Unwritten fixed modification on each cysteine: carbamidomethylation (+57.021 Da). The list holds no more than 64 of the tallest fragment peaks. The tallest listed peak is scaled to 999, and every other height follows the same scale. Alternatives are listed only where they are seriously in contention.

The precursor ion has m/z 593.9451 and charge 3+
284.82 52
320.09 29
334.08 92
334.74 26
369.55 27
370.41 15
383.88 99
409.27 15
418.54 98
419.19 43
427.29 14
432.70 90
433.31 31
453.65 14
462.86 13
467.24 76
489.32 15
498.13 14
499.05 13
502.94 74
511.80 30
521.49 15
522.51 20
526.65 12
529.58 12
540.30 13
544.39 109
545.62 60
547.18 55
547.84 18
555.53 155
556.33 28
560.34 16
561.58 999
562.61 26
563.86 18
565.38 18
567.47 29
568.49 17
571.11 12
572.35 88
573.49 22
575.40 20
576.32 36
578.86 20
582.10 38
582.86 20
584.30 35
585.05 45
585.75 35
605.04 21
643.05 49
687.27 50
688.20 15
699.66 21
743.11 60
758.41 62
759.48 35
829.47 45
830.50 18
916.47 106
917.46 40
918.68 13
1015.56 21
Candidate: GRRES[Phospho]VVSAADYFSR
Match confidence: confident
Not ruled out: none close
Monoisotopic mass: 1778.8101 Da
Precursor error: +1.9 ppm
Explained intensity: 55%
Backbone bonds with an ion: 6 of 14
Protein's organism: Mus musculus
Measured neutral mass: 1778.813 Da
Residues the ladder does not order: G1-V6, Y12-R15
Annotated peaks: 284.82 = b5-H3PO4++ | 334.08 = b5++ or b6-H3PO4++ | 383.88 = b7-H3PO4++ | 432.70 = b7++ | 511.80 = b9++ | 561.58 = precursor-H3PO4+++ | 572.35 = y4 | 573.49 = y4 13C | 605.04 = b11++ | 687.27 = y5 | 688.20 = y5 13C | 758.41 = y6 | 759.48 = y6 13C | 829.47 = y7 | 830.50 = y7 13C | 916.47 = y8 | 917.46 = y8 13C | 1015.56 = y9

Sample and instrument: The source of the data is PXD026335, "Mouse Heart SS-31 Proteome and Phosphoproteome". organism=Mus musculus. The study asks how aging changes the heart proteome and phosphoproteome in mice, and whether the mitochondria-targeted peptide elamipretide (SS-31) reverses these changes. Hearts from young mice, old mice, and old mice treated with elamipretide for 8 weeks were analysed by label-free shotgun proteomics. Experimental condition: material: heart; extract: phosphopeptide enrichment (Fe-IMAC); method: LTQ Orbitrap Velos, CID ion trap MS/MS. The protease here was trypsin. Peptides were fragmented with CID. The fragment scans are low resolution (about ±0.5 m/z).